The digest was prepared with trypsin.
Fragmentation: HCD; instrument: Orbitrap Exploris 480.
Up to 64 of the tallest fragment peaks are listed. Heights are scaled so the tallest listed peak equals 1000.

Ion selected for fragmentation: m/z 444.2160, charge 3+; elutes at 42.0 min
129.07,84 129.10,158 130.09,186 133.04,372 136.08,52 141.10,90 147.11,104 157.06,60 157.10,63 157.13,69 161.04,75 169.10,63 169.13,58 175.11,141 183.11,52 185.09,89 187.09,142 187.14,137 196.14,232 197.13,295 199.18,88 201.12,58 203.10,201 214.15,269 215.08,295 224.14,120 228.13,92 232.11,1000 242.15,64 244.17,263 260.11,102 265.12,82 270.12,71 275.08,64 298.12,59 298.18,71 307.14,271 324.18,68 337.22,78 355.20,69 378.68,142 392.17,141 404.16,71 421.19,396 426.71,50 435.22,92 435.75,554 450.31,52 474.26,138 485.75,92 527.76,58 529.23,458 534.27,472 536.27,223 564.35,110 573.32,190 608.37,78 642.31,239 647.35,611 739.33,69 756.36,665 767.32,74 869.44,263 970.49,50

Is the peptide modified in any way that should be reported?
Yes. To be listed: carbamidomethylation on C1 and carbamidomethylation on C11.

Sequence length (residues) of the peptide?
11 residues in total.

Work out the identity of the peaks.
392.17	y3
529.23	y4
265.12	y4++
642.31	y5
756.36	y6
378.68	y6++
869.44	y7
435.22	y7++
970.49	y8
485.75	y8++
536.27	y9++
260.11	b2
161.04	y1-H2O
739.33	y6-NH3
426.71	y7-NH3++
527.76	y9-NH3++
133.04	a1
232.11	a2

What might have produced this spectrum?
- C(cam)VTTINLHRGC(cam) (firm)

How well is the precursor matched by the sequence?
The m/z calculates to 444.2167, so the error is -1.5 ppm.

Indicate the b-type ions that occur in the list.
b2.

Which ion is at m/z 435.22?
Peak m/z 435.22 -> y7++: the last 7 residues (INLHRGC), charge 2+.